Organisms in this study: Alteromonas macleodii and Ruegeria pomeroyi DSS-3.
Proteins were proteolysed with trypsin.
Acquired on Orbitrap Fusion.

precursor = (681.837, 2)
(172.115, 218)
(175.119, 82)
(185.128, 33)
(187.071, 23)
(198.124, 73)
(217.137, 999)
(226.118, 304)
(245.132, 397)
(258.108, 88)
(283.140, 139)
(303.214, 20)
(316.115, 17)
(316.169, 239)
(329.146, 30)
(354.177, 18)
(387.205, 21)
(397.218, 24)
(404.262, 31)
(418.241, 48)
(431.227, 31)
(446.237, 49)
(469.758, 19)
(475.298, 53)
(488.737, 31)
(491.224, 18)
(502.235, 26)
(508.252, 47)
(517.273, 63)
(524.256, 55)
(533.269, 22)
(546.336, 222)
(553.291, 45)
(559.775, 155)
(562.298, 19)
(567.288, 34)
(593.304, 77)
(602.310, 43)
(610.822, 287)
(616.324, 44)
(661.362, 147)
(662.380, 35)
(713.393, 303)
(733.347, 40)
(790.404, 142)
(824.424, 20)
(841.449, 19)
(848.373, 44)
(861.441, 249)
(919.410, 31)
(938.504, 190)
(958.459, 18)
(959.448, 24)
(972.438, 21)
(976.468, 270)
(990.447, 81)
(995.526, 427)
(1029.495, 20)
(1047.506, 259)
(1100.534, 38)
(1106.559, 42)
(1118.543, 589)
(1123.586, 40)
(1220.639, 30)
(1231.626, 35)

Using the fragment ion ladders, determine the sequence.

Precursor (2+) at m/z 681.837: neutral mass 1361.659 Da.

y series, read from the C-terminus, starting from water plus a proton (19.018):
y2 303.214: +284.196 = possibly K + R (order not shown)
y3 404.262: +101.048 = T
y4 475.298: +71.036 = A
y5 546.336: +71.038 = A
y6 661.362: +115.026 = D
y7 790.404: +129.042 = E
y8 861.441: +71.037 = A
y9 976.468: +115.027 = D
y10 1047.506: +71.038 = A
y11 1118.543: +71.037 = A
y12 1231.626: +113.083 = L/I
Gap between the last y ion and the whole peptide (MH+): 131.04 = M

Series: b; read from: N-terminus; start: a proton (1.007):
b2 245.132: +244.125 = possibly F + P, or L/I + M (order not shown)
b3 316.169: +71.037 = A
b4 387.205: +71.036 = A
b5 502.235: +115.030 = D

Combined: MLAADAEDAAT[284.196 Da]. These steps give only the mass of each gap. Leu and Ile weigh the same, so both are written L.

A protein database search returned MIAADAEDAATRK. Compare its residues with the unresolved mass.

284.196 = RK (calculated 284.196)
The whole peptide comes to 1361.661 Da, against 1361.659 measured.

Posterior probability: 0.99
Fragment ions: [(303.214, "y2"), (404.262, "y3"), (475.298, "y4"), (546.336, "y5"), (661.362, "y6"), (790.404, "y7"), (861.441, "y8"), (431.227, "y8 2+"), (976.468, "y9"), (488.737, "y9 2+"), (1047.506, "y10"), (524.256, "y10 2+"), (1118.543, "y11"), (559.775, "y11 2+"), (1231.626, "y12"), (245.132, "b2"), (316.169, "b3"), (387.205, "b4"), (502.235, "b5"), (958.459, "y9-H2O"), (959.448, "y9-NH3"), (1029.495, "y10-H2O"), (1100.534, "y11-H2O"), (217.137, "a2"), (185.128, "int IA"), (187.071, "int AD"), (258.108, "int AAD"), (316.115, "int DAE"), (329.146, "int AADA")]
Apparently also in the isolation window: AAPQGPQPVAGVDR/2 at m/z 681.86, with y1 175.119, y4 446.237, y5 517.273, y7 713.393, y8 841.449, y9 938.504, y10 995.526, y11 1123.586, y12 1220.639